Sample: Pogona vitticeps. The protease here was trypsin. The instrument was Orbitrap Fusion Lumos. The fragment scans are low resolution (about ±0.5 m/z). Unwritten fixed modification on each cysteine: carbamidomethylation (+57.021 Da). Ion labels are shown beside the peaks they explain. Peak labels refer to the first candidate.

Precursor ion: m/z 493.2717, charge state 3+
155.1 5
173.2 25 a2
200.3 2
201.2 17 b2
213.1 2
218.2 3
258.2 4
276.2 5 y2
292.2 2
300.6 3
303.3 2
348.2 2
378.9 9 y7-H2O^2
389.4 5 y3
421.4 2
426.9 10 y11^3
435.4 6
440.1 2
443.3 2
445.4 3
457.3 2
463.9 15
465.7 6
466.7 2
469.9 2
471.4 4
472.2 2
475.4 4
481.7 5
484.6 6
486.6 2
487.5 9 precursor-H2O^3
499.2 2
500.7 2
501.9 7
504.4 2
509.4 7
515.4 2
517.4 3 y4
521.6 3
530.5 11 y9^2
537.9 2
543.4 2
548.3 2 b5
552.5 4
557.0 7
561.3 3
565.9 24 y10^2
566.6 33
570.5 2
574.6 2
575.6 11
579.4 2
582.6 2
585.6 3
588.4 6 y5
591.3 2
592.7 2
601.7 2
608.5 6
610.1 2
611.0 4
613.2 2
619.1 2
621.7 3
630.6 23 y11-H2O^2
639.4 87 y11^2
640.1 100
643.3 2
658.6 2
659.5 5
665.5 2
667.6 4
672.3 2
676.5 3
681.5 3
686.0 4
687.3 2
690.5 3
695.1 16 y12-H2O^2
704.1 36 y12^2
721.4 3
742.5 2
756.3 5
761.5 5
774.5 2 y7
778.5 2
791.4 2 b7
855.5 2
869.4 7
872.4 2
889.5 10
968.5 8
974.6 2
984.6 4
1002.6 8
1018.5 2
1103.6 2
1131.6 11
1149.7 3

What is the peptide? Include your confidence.
AEFAERSVAKLEK
Conf.: 99%
Competing matches: n/a

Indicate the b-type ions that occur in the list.
b2, b5 and b7.

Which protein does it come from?
Tropomyosin beta chain isoform X1 (TPM2, A0ABM5FUY5), residues 239 to 251 (shared; other genes: 1).

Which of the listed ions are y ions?
y2, y3, y4, y5, y7, y9, y10, y11 and y12.